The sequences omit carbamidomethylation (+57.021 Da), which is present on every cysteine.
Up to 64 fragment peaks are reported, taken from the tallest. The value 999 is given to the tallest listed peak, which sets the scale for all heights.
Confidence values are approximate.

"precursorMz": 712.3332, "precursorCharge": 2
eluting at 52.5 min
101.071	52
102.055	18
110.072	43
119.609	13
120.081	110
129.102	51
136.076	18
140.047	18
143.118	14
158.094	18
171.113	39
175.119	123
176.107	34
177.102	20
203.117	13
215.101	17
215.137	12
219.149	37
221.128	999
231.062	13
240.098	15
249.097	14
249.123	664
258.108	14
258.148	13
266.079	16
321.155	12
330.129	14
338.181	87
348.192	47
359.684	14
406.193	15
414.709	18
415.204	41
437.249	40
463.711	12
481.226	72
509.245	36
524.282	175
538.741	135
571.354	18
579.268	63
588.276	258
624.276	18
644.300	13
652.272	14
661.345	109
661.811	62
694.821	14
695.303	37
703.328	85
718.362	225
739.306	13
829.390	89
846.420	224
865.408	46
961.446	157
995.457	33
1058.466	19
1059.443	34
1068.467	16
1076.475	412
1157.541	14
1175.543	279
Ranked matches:
1. TFVDDQGHSVYR, 0.99
Modifications: none | Formula: C62H90N18O21 | Monoisotopic mass: 1422.6528 Da | Cleavages seen: 11 of 11 | Protein match: DNA replication licensing factor MCM2 (NEMVEDRAFT_v1g191344, A7SMI2) | Organism: Nematostella vectensis
Fragment ions:
221.128 → a2
249.123 → b2
1076.475 → y9
1175.543 → y10
588.276 → y10++
718.362 → y6
846.420 → y7
524.282 → y4
961.446 → y8
538.741 → y9++
175.119 → y1
120.081 → immonium F
661.345 → y5
829.390 → y7-NH3
338.181 → y2
703.328 → p-H2O++
481.226 → y8++
579.268 → y10-H2O++
661.811 → y11++
101.071 → immonium Q
348.192 → b3
110.072 → immonium H
415.204 → y7-NH3++
437.249 → y3
1059.443 → y9-NH3
1058.466 → y9-H2O
158.094 → y1-NH3
136.076 → immonium Y
414.709 → y7-H2O++
215.101 → int(VD)
1068.467 → b10-H2O
330.129 → int(VDD)
359.684 → y6++
1157.541 → y10-H2O
231.062 → int(DD)
321.155 → y2-NH3

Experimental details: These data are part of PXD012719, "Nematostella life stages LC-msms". The material is from Nematostella vectensis. The enzyme used for digestion was trypsin. Mass spectrometer: Q Exactive. Fragmentation method: HCD.